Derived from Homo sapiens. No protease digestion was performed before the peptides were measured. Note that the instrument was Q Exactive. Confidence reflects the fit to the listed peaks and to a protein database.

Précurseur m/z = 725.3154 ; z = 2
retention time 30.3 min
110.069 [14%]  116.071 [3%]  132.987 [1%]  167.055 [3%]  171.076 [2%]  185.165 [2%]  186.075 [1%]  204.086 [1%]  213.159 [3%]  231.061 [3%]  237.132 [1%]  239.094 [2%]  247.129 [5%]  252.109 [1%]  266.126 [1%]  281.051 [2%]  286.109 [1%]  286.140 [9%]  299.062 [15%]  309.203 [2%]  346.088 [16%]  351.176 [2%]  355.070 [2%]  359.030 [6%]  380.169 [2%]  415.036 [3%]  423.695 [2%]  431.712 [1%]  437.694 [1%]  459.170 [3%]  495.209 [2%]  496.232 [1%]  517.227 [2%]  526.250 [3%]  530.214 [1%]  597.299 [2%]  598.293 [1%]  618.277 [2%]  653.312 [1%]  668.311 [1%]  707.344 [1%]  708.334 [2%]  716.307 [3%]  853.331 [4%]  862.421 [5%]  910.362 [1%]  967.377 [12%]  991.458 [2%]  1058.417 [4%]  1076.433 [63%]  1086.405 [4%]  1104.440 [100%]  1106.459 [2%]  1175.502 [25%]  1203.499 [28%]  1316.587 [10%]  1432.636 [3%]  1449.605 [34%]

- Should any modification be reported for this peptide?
  Negative.

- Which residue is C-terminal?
  D (aspartate).

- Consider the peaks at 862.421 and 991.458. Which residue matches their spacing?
  Difference 129.037, in line with glutamate (E) (residue mass 129.043).

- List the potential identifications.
  1) DDDLEHQGGHVLD (secure, 99%)

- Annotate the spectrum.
  1104.44: b10, 1076.43: a10, 1203.50: b11, 1175.50: a11, 346.09: b3, 110.07: immonium H, 967.38: b9, 1316.59: b12, 862.42: y8, 247.13: y2, 853.33: b7, 231.06: b2, 459.17: b4, 213.16: internal-VL, 716.31: parent-18^2, 185.17: internal-VL-28, 991.46: y9, 351.18: internal-GGHV, 597.30: y6, 380.17: internal-HQGG, 708.33: y7-17, 707.34: y7-18, 910.36: b8, 266.13: internal-HQ, 431.71: y8^2, 496.23: y9^2, 252.11: internal-GGH

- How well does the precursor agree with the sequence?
  Theoretical m/z = 725.3157, thus error = -0.4 ppm.

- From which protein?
  Kininogen-1 (KNG1, P01042), residues 480 to 492.

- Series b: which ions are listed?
  b2, b3, b4, b7, b8, b9, b10, b11 and b12.